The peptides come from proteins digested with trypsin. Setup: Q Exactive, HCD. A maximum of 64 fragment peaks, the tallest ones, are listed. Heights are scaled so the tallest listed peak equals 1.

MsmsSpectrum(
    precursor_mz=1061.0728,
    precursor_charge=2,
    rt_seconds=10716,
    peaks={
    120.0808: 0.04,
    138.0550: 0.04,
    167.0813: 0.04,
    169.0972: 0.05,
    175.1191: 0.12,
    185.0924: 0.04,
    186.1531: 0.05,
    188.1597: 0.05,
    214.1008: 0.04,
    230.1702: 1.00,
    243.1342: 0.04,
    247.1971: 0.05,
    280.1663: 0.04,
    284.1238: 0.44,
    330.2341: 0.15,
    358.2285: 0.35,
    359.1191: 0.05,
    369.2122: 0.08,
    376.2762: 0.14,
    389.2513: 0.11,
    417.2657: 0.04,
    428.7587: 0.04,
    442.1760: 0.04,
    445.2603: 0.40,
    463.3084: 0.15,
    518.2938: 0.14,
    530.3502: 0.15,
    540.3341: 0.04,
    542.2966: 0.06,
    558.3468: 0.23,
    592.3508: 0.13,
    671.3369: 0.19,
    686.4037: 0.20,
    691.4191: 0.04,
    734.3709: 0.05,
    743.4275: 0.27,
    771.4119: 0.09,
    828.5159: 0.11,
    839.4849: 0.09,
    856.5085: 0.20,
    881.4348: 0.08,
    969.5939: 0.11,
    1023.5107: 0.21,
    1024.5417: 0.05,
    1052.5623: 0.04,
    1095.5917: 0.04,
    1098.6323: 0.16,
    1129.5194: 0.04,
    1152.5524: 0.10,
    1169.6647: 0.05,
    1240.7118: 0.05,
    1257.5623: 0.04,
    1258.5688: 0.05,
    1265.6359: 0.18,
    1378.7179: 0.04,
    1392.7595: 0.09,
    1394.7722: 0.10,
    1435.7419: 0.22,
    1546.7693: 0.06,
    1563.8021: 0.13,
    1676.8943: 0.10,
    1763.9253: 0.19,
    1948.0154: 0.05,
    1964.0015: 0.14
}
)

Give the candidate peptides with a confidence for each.
(+229.16)-QSIQGILEAAFSEELTR [confident]

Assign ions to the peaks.
120.08 is imm. F, 175.12 is y1, 230.17 is cleaved tag, 243.13 is int LE, 330.23 is a1, 358.23 is b1, 389.25 is y3, 417.27 is a2, 445.26 is b2, 518.29 is y4, 530.35 is a3, 540.33 is b3-18, 558.35 is b3, 686.40 is b4, 734.37 is y6, 743.43 is b5, 828.52 is a6, 839.48 is b6-17, 856.51 is b6, 881.43 is y7, 969.59 is b7, 1023.51 is y9, 1052.56 is prec-17^2, 1098.63 is b8, 1152.55 is y10, 1169.66 is b9, 1240.71 is b10, 1265.64 is y11, 1378.72 is y12, 1435.74 is y13, 1546.77 is y14-17, 1563.80 is y14, 1676.89 is y15, 1763.93 is y16

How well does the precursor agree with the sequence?
theoretical_mz=1061.0731; error=-0.3 ppm.